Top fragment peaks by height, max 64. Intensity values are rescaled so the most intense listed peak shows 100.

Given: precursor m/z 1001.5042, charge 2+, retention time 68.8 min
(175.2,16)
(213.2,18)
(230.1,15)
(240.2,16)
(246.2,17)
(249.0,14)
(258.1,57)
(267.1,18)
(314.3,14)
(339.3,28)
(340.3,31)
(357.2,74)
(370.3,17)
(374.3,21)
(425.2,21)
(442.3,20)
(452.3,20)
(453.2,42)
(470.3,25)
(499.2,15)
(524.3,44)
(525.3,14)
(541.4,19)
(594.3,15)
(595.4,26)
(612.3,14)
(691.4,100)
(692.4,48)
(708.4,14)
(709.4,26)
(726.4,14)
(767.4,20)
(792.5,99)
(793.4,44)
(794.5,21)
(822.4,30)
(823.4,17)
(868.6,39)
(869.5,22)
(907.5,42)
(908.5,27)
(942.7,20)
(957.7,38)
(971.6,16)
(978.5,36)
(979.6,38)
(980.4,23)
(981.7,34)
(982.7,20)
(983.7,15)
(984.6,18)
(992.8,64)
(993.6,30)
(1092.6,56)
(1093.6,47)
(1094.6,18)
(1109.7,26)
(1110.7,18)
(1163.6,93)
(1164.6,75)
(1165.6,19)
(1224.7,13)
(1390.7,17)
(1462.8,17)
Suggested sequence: QEVLAANIANADTPGYQAR (99%)
PTMs: none
Precursor mass error: +1.1 ppm
Measured neutral mass: 2000.994 Da
Matched peaks: y1 = 175.2, a2 = 230.1, b2-H2O = 240.2, y2 = 246.2, b2 = 258.1, b3-H2O = 339.3, b3-NH3 = 340.3, b3 = 357.2, y3 = 374.3, a4 = 442.3, b4-H2O = 452.3, b4-NH3 = 453.2, b4 = 470.3, b5-NH3 = 524.3, b5-NH3 M+1 = 525.3, b5 = 541.4, y5 = 594.3, b6-NH3 = 595.4, b6 = 612.3, y6 = 691.4, y6 M+1 = 692.4, b7-H2O = 708.4, b7-NH3 = 709.4, b7 = 726.4, y7 = 792.5, y7 M+1 = 793.4, b8-NH3 = 822.4, b8-NH3 M+1 = 823.4, y8 = 907.5, y8 M+1 = 908.5, y9 = 978.5, precursor-H2O++ = 992.8, y10 = 1092.6, y10 M+1 = 1093.6, y11 = 1163.6, y11 M+1 = 1164.6, y13 = 1390.7

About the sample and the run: The digestion used trypsin. The spectra come from Orbitrap Fusion, and fragmentation was by HCD. Fragments were measured at unit resolution, so match them within 0.5 m/z.